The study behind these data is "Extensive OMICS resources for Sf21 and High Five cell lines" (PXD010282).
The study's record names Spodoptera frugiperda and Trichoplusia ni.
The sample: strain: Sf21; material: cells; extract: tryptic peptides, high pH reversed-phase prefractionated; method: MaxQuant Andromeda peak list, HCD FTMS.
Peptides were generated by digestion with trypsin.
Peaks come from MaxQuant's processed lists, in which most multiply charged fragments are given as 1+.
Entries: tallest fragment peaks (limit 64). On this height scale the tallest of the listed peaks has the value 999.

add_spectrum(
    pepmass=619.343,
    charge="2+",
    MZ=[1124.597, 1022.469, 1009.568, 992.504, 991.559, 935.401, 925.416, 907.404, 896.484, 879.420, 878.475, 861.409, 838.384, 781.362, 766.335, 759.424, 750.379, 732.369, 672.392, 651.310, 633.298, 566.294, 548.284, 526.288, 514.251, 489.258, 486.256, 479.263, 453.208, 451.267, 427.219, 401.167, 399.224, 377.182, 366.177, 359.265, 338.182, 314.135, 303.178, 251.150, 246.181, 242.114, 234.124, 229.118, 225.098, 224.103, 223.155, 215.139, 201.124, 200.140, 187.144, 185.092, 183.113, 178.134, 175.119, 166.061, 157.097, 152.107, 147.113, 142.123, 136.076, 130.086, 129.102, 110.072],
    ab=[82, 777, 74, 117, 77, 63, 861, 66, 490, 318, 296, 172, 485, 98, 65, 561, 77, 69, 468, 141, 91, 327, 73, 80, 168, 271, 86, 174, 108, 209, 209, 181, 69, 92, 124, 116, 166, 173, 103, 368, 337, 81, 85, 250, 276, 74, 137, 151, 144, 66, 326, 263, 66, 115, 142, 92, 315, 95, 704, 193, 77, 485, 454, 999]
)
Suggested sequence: HLDLSSIPN[Deamidated]LK
How sure: 25%
Also possible: other - 75%
Precursor neutral mass: 1236.671 Da
Peak labels: [(147.113, "y1"), (672.392, "y6"), (759.424, "y7"), (251.150, "b2"), (366.177, "b3"), (479.263, "b4"), (566.294, "b5"), (129.102, "y1-H2O"), (130.086, "y1-NH3"), (548.284, "b5-H2O"), (223.155, "a2"), (338.182, "a3"), (451.267, "a4"), (110.072, "immonium H")]